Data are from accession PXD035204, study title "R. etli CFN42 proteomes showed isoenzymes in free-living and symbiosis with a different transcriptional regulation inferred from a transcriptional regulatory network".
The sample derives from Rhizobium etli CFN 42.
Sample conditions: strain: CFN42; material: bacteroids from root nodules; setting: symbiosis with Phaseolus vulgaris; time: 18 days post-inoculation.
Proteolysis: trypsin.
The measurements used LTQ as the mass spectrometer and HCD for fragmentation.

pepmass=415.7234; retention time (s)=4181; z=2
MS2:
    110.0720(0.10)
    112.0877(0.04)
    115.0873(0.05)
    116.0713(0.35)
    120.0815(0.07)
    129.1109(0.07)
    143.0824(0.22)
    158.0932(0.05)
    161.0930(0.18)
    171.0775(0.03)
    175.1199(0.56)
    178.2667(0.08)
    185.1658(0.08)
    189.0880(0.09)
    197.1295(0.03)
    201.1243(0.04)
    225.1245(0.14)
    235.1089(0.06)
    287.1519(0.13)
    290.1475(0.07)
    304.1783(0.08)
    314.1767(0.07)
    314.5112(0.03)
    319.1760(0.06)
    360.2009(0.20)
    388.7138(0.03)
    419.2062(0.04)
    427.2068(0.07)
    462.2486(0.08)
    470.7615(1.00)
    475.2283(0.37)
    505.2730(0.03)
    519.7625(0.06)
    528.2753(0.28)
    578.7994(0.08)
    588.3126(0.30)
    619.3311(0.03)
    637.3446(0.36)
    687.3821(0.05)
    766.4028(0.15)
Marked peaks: 175.1199 (y1) | 360.2009 (y3) | 475.2283 (y4) | 588.3126 (y5) | 687.3821 (y6) | 158.0932 (y1-NH3) | 225.1245 (b2-H2O) | 116.0713 (a1) | 112.0877 (Imm-R-NH3)
Assignment: [Acetyl]-TVIDANR
Reliability: 99%
Modified residues: acetylation on the N-terminus
Chemical formula: C34H59N11O13
Calculated monoisotopic mass: 829.4294 Da
Explained intensity: 35%
Cleavages seen: 5 of 6
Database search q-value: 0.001
Protein's organism: Rhizobium etli
Precursor neutral mass: 829.432 Da
Residues the ladder does not order: A5-N6